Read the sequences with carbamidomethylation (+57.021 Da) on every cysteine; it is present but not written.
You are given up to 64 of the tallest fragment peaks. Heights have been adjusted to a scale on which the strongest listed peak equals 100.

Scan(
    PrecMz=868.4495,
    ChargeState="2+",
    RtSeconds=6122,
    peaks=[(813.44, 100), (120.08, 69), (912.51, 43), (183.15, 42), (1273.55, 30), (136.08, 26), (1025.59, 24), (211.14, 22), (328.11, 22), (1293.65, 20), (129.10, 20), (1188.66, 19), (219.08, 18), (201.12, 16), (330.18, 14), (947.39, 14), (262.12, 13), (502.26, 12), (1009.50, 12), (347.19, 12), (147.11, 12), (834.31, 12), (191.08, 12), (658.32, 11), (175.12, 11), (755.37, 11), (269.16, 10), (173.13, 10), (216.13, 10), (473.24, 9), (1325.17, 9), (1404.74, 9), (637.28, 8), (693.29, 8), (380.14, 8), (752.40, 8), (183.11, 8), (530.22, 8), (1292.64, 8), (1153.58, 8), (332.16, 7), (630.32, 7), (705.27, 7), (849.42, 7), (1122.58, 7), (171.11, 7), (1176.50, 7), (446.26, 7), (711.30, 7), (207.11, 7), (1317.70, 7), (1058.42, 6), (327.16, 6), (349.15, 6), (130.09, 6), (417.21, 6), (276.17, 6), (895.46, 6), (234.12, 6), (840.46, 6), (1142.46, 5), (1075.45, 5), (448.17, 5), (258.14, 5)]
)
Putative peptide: SMLSEYIVPLTPETR (0.99)
PTMs: none
Chemical formula: C77H126N18O25S
Calculated monoisotopic mass: 1734.8862 Da
Share of listed intensity explained: 36%
Taxon: Mus musculus
Neutral mass: 1734.884 Da
Residues the ladder does not order: S1-M2, P9-T11, P12-E13
Assignments: imm Y = 136.08, y1 = 175.12, a2 = 191.08, b2 = 219.08, y2 = 276.17, b3 = 332.16, internal SEY = 380.14, y4 = 502.26, b5-H2O = 530.22, b6-H2O = 693.29, b6 = 711.30, y7 = 813.44, y8 = 912.51, y9 = 1025.59, y10 = 1188.66, y11 = 1317.70, y12 = 1404.74
Likely interfering peptide: DDPIGNLNTAFEVAEK (2+), giving y1 = 147.11, b3 = 328.11, y3 = 347.19, y4 = 446.26, y12 = 1292.64

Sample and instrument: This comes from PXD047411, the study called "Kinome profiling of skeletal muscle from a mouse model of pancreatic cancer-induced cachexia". The material is from Mus musculus. Recorded for this sample: strain: C57BL/6J; material: quadriceps muscle; extract: multiplexed kinase inhibitor bead enrichment. Digestion enzyme: trypsin. Instrument used: Q Exactive HF. Fragmentation used: HCD.